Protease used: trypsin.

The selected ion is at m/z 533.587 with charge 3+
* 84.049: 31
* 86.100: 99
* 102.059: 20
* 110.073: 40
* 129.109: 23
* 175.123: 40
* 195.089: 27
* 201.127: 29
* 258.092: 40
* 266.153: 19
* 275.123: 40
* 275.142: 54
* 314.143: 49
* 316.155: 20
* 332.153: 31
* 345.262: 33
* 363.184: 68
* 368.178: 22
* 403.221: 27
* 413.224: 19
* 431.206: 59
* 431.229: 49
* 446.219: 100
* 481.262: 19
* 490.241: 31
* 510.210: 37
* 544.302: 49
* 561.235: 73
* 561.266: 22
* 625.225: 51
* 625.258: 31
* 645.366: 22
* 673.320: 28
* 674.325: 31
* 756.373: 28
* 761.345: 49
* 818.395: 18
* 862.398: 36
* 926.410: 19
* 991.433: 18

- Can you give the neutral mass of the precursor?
  Neutral mass: 1597.739 Da; formula: (m/z − 1.00728) × 3.

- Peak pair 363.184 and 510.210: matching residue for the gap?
  A residue mass of 147.035, that of methionine (M) with oxidation, matches the observed gap of 147.026.

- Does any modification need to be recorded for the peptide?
  Yes. To report: oxidation on M11.

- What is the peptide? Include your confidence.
  HHGVIETSLDM(+15.99)GMR, good, 90%; or HHGVIETSLDMGM(+15.99)R, speculative, 10%

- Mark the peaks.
  446.219 y4-CH4SO, 363.184 y3, 431.206 b4, 544.302 b5, 110.073 Imm-H, 275.123 b2, 510.210 y4, 332.153 b3, 756.373 b7-H2O, 403.221 a4, 926.410 y8

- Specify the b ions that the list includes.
  b2, b3, b4 and b5.

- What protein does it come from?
  Small ribosomal subunit protein bS6 (rpsF, P56013, Helicobacter pylori), residues 33 to 46.